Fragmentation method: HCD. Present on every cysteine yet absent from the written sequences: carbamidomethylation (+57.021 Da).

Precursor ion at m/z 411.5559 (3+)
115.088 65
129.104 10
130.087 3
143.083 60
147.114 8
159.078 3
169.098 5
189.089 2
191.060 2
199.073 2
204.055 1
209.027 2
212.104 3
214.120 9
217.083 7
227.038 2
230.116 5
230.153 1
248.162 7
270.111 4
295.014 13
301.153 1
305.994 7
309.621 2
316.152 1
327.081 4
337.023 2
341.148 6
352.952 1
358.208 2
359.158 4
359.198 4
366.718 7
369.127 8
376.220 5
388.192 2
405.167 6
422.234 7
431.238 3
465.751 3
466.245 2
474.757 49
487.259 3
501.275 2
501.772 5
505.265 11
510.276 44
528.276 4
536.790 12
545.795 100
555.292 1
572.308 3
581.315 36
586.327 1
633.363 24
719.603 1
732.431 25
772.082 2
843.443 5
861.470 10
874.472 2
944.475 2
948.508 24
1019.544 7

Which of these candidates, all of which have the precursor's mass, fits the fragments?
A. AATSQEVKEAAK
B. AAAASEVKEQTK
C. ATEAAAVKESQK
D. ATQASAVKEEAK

B, namely AAAASEVKEQTK. Matched b and y fragment ions: 5 for A, 17 for B, 2 for C and 5 for D.

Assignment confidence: 99%
Peak annotations:
- y10 2+, 545.795
- a2, 115.088
- b2, 143.083
- y8 2+, 474.757
- y9 2+, 510.276
- y11 2+, 581.315
- y6, 732.431
- y5, 633.363
- y8, 948.508
- y10-H2O 2+, 536.790
- y4, 505.265
- y7, 861.470
- y1-H2O, 129.104
- b3, 214.120
- y1, 147.114
- y7-H2O 2+, 422.234
- internal-SE, 217.083
- y6 2+, 366.718
- y2, 248.162
- y9, 1019.544
- internal-EQT-H2O, 341.148
- y3, 376.220
- internal-QT, 230.116
- y3-NH3, 359.198
- internal-EQT, 359.158
- y1-NH3, 130.087
- y4-H2O, 487.259
- y11-H2O 2+, 572.308
- y8-H2O 2+, 465.751
- internal-QT-H2O, 212.104
- internal-AS, 159.078
- y7 2+, 431.238
- internal-SE-CO, 189.089
- y8-NH3 2+, 466.245
- internal-SE-H2O, 199.073
- y9-H2O 2+, 501.275
- y3-H2O, 358.208
- internal-AAAS, 301.153
- internal-SEV, 316.152
- y2-H2O, 230.153